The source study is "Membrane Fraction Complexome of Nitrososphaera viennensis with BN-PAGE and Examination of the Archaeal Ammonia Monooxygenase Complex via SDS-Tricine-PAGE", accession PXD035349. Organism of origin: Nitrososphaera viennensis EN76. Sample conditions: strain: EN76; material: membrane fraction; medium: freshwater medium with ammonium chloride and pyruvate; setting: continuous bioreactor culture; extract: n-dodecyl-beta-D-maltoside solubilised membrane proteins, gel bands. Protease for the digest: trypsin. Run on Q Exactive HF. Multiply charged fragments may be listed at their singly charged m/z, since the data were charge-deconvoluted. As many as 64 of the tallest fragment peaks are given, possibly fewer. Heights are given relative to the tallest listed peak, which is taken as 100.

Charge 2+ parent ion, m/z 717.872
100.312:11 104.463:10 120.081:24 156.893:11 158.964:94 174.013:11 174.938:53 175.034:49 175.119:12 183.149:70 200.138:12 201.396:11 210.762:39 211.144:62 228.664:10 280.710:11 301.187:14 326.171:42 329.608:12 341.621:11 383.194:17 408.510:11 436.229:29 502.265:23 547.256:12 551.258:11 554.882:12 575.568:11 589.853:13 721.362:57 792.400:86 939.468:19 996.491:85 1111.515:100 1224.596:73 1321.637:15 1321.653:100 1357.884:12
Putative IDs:
1. LPLDGFAGIDNFR	confident
Modifications: none
Elemental formula: C66H99N17O19
Matched intensity: 64%
Backbone bonds with an ion: 10 of 12
Species: Nitrososphaera viennensis
Precursor neutral mass: 1433.729 Da
Order not shown by the fragments: G8-I9, N11-F12
Peaks accounted for:
1111.52 → y10
1321.65 → y12
792.40 → y7
996.49 → y9
1224.60 → y11
183.15 → a2
211.14 → b2
721.36 → y6
326.17 → int(PLD)
436.23 → y3
120.08 → imm. F
939.47 → y8
383.19 → int(PLDG)
175.12 → y1
547.26 → y10-H2O²⁺
551.26 → y4